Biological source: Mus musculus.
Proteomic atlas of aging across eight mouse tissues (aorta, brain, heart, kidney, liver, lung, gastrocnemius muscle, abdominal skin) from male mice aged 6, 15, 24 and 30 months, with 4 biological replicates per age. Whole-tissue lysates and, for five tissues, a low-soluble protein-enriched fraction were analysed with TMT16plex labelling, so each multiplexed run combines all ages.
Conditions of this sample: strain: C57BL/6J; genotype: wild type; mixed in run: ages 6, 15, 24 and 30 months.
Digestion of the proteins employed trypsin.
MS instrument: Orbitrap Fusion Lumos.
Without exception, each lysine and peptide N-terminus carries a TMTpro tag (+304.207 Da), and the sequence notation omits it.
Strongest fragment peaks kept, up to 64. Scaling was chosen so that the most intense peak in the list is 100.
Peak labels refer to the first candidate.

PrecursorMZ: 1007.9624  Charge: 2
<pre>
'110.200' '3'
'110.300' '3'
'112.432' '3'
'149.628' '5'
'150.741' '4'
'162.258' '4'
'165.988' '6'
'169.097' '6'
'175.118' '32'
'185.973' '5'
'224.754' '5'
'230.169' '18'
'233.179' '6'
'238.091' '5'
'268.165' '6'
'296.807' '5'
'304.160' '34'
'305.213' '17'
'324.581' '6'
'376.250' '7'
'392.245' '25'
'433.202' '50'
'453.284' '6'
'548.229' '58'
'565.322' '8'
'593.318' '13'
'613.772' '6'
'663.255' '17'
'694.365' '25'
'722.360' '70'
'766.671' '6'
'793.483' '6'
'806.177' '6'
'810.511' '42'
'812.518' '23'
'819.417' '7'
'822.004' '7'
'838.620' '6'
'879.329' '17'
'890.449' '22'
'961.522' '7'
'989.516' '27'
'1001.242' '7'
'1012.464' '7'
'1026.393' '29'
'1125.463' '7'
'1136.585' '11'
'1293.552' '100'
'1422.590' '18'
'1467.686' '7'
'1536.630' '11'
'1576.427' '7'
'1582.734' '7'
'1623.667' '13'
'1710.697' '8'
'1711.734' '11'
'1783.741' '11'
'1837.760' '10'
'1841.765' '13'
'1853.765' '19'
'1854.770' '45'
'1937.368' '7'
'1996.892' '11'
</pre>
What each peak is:
- y1, 175.118
- y2, 304.160
- y3, 433.202
- y4, 548.229
- y5, 663.255
- y7, 879.329
- y8, 1026.393
- y9, 1125.463
- y11, 1293.552
- y12, 1422.590
- y13, 1536.630
- y14, 1623.667
- b1, 392.245
- b3, 593.318
- b4, 722.360
- b5, 819.417
- b6, 890.449
- b7, 989.516
- b8, 1136.585
- b11, 1467.686
- a3, 565.322
- a4, 694.365
- a7, 961.522
- internal-PA, 169.097
- internal-PAV, 268.165
- tag ion, 305.213
Peptide call: SSNEPAVFSEDDEER (0.99)
PTMs: only the fixed ones; Elemental formula: C77[13C]7H128N20[15N]2O35; Mass error: +0.7 ppm; Precursor neutral mass: 2013.910 Da; Order not fixed by the main ion series: S9-E10